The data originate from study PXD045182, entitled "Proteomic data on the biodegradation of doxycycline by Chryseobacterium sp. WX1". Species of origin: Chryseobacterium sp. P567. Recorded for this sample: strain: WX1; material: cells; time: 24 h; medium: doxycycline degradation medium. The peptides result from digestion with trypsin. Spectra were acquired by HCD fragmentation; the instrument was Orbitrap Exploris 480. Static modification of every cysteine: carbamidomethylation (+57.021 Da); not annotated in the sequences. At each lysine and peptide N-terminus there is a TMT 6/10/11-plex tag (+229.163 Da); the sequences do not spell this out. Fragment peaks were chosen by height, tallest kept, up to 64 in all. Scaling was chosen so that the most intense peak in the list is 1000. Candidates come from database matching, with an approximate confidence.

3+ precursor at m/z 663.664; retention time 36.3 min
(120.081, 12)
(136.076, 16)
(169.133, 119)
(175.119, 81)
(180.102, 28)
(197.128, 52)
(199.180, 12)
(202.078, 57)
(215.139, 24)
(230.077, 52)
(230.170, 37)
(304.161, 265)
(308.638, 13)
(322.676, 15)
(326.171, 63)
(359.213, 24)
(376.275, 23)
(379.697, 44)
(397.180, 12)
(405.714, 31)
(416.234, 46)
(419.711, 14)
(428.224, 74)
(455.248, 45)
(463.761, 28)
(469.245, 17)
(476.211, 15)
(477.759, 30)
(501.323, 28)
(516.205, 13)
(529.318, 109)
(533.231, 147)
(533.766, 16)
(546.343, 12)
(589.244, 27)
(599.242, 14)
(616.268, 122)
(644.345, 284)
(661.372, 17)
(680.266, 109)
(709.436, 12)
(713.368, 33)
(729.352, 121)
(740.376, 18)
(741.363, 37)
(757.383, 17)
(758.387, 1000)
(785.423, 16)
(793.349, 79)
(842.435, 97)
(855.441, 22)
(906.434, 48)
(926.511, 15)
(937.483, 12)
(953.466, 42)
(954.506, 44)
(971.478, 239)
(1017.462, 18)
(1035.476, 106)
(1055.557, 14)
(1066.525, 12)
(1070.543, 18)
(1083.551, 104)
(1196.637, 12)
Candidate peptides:
1) EGIDNPVEILM[+15.9949]GGDER (99%)
Modified residues: oxidation on M11
Elemental formula: C80[13C]4H138N21[15N]O31S
Theoretical neutral mass: 1987.9724 Da
Backbone bonds with an ion: 14 of 15
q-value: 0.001
Protein: Dihydrolipoyllysine-residue succinyltransferase component of 2-oxoglutarate dehydrogenase complex (odhB, A0A411DL09)
Stretches of unproven order: G13-D14
Ions assigned: 169.13 = internal-PV-CO, 175.12 = y(1), 197.13 = internal-PV, 230.08 = internal-DN, 230.17 = whole tag, 304.16 = y(2), 326.17 = internal-PVE, 359.21 = b(1), 397.18 = y(7)²⁺, 416.23 = b(2), 476.21 = y(4), 501.32 = a(3), 516.21 = y(5)-NH3, 529.32 = b(3), 533.23 = y(5), 616.27 = y(6)-CH4SO, 644.35 = b(4), 680.27 = y(6), 729.35 = y(7)-CH4SO, 740.38 = b(5)-H2O, 741.36 = b(5)-NH3, 758.39 = b(5), 793.35 = y(7), 842.44 = y(8)-CH4SO, 855.44 = b(6), 906.43 = y(8), 926.51 = a(7), 937.48 = b(7)-NH3, 954.51 = b(7), 971.48 = y(9)-CH4SO, 1017.46 = y(9)-H2O, 1035.48 = y(9), 1055.56 = a(8), 1066.53 = b(8)-NH3, 1070.54 = y(10)-CH4SO, 1083.55 = b(8), 1196.64 = b(9)